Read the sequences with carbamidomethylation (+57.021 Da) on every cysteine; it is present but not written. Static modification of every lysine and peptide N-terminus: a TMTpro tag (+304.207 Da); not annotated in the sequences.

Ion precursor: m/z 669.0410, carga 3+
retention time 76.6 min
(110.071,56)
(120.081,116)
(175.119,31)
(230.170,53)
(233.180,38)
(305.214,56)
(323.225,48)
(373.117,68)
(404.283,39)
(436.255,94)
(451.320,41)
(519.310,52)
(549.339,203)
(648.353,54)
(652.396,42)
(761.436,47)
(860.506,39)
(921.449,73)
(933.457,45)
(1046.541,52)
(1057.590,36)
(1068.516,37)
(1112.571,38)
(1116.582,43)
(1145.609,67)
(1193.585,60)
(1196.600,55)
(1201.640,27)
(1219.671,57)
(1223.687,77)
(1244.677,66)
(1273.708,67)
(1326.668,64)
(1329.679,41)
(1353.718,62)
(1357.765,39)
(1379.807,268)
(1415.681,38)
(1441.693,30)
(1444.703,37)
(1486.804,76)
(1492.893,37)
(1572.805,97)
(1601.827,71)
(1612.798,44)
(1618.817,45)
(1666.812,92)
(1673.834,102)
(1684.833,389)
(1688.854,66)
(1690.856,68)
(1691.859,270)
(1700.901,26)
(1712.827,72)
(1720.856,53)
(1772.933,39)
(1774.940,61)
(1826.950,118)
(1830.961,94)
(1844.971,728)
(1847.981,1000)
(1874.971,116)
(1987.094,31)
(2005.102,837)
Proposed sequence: VDEIVVLSGDNSK with a sodium ion in place of a proton (+21.982 Da); the site is not settled
Confidence: 0.40
Interpreted peaks: 2005.102 [p], 1486.804 [y11], 1601.827 [y12], 1145.609 [y8], 1244.677 [y9], 1353.718 [b10], 305.214 [tag ion], 648.353 [b3], 1046.541 [y7], 519.310 [b2], 761.436 [b4], 933.457 [y6], 652.396 [y3], 451.320 [y1], 404.283 [b1], 860.506 [b5], 1357.765 [y10]

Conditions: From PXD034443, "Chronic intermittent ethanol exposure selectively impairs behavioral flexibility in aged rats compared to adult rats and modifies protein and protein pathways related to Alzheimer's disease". Taxon: Rattus norvegicus. Experimental condition: material: hippocampus; time: aged (70 weeks old at start); tmt mix: ethanol gavage and water gavage rats; fraction: 23. The proteins were cleaved with trypsin. Acquisition instrument: Q Exactive HF.